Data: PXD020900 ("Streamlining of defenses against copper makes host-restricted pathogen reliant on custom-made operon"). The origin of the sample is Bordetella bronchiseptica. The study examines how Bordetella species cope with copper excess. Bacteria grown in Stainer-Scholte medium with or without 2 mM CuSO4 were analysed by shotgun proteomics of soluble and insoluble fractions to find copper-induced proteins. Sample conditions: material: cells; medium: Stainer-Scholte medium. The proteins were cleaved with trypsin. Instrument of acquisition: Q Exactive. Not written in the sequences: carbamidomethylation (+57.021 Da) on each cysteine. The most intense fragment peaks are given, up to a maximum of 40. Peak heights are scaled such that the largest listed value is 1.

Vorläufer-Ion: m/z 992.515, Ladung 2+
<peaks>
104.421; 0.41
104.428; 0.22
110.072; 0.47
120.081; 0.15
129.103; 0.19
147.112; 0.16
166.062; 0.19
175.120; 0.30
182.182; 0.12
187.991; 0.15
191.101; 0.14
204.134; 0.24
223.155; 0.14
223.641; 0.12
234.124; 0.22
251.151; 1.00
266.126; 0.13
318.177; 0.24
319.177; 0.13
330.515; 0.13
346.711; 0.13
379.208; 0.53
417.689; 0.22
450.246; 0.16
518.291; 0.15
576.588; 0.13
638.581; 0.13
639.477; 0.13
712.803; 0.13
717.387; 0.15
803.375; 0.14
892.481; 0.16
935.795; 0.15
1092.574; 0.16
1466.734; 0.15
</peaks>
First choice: LHQAGVTNAFVEQASINGK
How sure: secure, 99%
Lower-ranked matches: none close
Modifications: none | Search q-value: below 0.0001 | Organism: Bordetella bronchiseptica
Annotation: 110.072 = immonium H, 120.081 = immonium F, 129.103 = y1-18, 147.112 = y1, 204.134 = y2, 223.155 = a2, 251.151 = b2, 266.126 = int HQ, 318.177 = y3, 379.208 = b3, 450.246 = b4, 518.291 = y5, 717.387 = y7, 1092.574 = y10, 1466.734 = b14